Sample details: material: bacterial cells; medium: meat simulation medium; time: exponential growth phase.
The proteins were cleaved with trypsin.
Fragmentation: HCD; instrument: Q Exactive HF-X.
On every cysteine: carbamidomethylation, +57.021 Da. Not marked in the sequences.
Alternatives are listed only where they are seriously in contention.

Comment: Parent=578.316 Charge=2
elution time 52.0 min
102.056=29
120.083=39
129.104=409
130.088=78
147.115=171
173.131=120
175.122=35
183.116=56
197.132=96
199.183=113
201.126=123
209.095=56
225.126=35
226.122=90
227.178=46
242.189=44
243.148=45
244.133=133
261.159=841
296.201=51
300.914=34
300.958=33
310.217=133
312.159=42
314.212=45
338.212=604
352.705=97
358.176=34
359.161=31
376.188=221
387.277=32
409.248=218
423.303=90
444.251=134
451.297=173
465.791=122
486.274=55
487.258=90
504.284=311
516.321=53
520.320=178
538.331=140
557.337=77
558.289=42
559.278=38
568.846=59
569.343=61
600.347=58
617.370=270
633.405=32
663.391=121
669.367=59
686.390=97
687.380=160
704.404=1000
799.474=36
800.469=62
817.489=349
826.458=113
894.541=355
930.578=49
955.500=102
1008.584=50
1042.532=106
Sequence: LSEYFEVLR, 90%
Modifications: none
Elemental formula: C54H82N12O16
Measured neutral mass: 1154.617 Da
Order not fixed by the main ion series: V7-L8
Peak assignments: y1 at 175.122; y3 at 387.277; y4 at 516.321; y5 at 663.391; y6 at 826.458; y7 at 955.500; y8 at 1042.532; b2 at 201.126; b2-H2O at 183.116; b3-H2O at 312.159; a2 at 173.131; E immonium at 102.056; F immonium at 120.083